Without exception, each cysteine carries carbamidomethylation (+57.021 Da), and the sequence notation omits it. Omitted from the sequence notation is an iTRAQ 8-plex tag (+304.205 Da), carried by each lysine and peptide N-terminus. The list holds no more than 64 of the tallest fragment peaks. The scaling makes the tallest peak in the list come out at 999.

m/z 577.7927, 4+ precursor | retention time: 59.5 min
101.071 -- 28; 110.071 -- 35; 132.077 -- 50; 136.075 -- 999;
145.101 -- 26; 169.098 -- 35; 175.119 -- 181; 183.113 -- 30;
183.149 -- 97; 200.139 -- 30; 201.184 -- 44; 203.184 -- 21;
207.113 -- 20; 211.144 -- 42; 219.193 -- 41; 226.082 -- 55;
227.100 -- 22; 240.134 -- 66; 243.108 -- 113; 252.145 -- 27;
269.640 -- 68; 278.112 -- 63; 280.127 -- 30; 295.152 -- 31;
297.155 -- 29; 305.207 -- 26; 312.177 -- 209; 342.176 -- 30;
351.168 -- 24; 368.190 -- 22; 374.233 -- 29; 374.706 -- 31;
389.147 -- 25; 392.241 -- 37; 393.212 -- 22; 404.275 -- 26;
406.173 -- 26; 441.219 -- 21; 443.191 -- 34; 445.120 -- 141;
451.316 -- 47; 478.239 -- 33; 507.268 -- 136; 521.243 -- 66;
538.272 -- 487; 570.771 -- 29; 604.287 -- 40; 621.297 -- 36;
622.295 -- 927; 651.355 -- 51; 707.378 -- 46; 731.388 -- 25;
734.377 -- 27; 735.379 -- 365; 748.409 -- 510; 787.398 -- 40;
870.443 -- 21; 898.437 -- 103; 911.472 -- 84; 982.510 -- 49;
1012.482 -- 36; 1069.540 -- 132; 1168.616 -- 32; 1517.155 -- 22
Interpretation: SDDIYNQVSAYPLPEHR [99%]
PTMs: only the fixed ones; Chemical formula: C95[13C]7H154N27[15N]O33; Calculated monoisotopic mass: 2307.1438 Da; Bonds covered: 16 of 16; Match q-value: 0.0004; Source protein: WASH complex subunit 5 (Washc5, A0A8I6AFP0); Neutral mass: 2307.142 Da
Fragment annotation:
- immonium Y, 136.075
- b3, 622.295
- y6, 748.409
- y4, 538.272
- b4, 735.379
- y2, 312.177
- y1, 175.119
- b2, 507.268
- y9, 1069.540
- internal-NQ, 243.108
- b5, 898.437
- internal-PL-CO, 183.149
- y7, 911.472
- y4++, 269.640
- y4-NH3, 521.243
- internal-YN, 278.112
- y5, 651.355
- y8, 982.510
- a4, 707.378
- internal-PL, 211.144
- y13++, 787.398
- b3-H2O, 604.287
- b1, 392.241
- b6, 1012.482
- immonium H, 110.071
- y10, 1168.616
- y2-NH3, 295.152
- y6++, 374.706
- internal-NQV, 342.176
- immonium Q, 101.071
- tag ion, 305.207
- internal-YNQ, 406.173
- y6-NH3, 731.388
- internal-PE, 227.100
- y3, 441.219
- a5, 870.443

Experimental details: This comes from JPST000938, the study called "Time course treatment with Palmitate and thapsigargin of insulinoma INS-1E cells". The biological source of the sample is Rattus rattus. enzyme=trypsin. The spectra come from LTQ Orbitrap Velos, and fragmentation was by HCD.